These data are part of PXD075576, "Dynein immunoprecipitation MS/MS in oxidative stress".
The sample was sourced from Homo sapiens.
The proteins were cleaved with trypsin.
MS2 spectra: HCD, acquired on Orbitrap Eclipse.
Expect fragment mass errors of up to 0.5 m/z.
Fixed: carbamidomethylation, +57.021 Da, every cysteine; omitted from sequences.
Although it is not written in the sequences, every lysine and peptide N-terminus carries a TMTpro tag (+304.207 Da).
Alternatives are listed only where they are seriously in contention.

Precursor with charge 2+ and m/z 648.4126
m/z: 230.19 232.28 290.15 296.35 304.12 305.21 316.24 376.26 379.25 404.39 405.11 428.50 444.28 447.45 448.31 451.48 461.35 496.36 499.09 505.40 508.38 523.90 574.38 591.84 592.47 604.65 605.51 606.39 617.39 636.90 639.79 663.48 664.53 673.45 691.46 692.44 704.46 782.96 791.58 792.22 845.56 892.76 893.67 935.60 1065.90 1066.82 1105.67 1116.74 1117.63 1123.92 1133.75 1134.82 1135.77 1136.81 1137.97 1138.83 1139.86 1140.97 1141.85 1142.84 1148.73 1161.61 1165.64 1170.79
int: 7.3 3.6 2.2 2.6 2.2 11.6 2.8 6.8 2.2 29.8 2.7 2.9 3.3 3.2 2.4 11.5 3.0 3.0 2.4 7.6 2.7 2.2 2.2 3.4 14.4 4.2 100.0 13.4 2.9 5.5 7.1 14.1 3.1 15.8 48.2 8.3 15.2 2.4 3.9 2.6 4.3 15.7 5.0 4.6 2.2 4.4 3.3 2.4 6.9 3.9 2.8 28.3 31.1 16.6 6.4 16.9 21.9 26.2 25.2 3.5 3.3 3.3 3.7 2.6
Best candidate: VTSVPGK
Assignment confidence: high
Next best: none
Molecular formula: C46[13C]14H104N10[15N]4O16
Explained intensity: 50%
Bonds covered: 6 of 6
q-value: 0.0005
Organism: Homo sapiens
Precursor neutral mass: 1294.811 Da
Order not fixed by the main ion series: none
Fragment assignments:
  451.48 y1
  508.38 y2
  605.51 y3
  704.46 y4
  791.58 y5
  892.76 y6
  404.39 b1
  505.40 b2
  592.47 b3
  691.46 b4
  845.56 b6
  574.38 b3-H2O
  673.45 b4-H2O
  663.48 a4
  606.39 y3 M+1
  692.44 b4 M+1
  893.67 y6 M+1